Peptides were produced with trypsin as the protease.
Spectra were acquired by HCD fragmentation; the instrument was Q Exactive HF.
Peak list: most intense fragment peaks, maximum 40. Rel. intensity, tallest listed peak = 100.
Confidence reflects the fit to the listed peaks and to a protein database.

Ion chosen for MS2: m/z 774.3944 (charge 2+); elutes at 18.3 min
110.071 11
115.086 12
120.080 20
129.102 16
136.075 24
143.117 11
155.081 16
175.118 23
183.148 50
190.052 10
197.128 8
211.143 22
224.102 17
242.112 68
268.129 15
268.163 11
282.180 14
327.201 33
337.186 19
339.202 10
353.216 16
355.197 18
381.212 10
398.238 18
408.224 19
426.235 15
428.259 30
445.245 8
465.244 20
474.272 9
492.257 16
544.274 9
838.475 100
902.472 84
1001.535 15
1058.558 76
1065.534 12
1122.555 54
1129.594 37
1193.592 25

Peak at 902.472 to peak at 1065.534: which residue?
The step is 163.062; tyrosine (Y) has residue mass 163.063 and matches it.

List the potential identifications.
SGPLAGYPVVDM[Oxidation]GIR, confident

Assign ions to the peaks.
136.075  imm Y
155.081  internal GP
175.118  y1
183.148  internal PL-CO
197.128  internal PV
211.143  internal PL
224.102  b3-H2O
242.112  b3
268.163  internal GPL
282.180  internal PLA
327.201  a4
337.186  b4-H2O
339.202  internal GPLA
355.197  b4
398.238  a5
408.224  b5-H2O
426.235  b5
428.259  y4-CH4SO
465.244  b6-H2O
492.257  y4
838.475  y8-CH4SO
902.472  y8
1001.535  y9-CH4SO
1058.558  y10-CH4SO
1065.534  y9
1122.555  y10
1129.594  y11-CH4SO
1193.592  y11

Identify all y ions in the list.
y1, y4, y8, y9, y10 and y11.

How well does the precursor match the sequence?
Computed m/z 774.3980, giving -4.6 ppm error.

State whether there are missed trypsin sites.
None were missed.